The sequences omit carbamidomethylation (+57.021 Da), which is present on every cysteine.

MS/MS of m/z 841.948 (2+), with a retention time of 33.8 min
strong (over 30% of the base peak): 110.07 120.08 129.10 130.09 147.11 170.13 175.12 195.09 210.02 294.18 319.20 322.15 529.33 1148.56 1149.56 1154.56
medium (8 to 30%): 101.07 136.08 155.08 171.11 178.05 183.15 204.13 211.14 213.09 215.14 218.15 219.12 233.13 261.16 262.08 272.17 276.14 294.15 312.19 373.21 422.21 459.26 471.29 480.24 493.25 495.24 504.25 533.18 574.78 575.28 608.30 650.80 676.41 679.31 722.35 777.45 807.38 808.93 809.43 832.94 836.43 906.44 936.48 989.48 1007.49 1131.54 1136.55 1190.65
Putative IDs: {"VKLGHPDTLNQGEFK": "99%"}
Modifications: none; Molecular formula: C75H119N21O23; Theoretical neutral mass: 1681.8788 Da; Matched intensity: 35%; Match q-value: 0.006; Protein match: Protein S100-A9 (S100A9, P06702); Residues: 24-38; Specificity: one end was not made by the enzyme
Peak annotations: y1 = 147.11, y2 = 294.18, y4 = 480.24, y5 = 608.30, y6 = 722.35, y8 = 936.48, y10 = 1148.56, y10++ = 574.78, y1-H2O = 129.10, y1-NH3 = 130.09, b2-NH3 = 211.14, prec-H2O++ = 832.94, immonium Q = 101.07, immonium H = 110.07, immonium F = 120.08, y10++ isotope = 575.28, y10 isotope = 1149.56

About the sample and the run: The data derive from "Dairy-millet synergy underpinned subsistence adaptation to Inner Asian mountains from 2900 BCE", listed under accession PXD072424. The sample under study is from Homo sapiens. Sample conditions: material: dental calculus; extract: EDTA demineralization, FASP tryptic digest. Digestion of the proteins employed trypsin. The mass spectrometer was Q Exactive HF.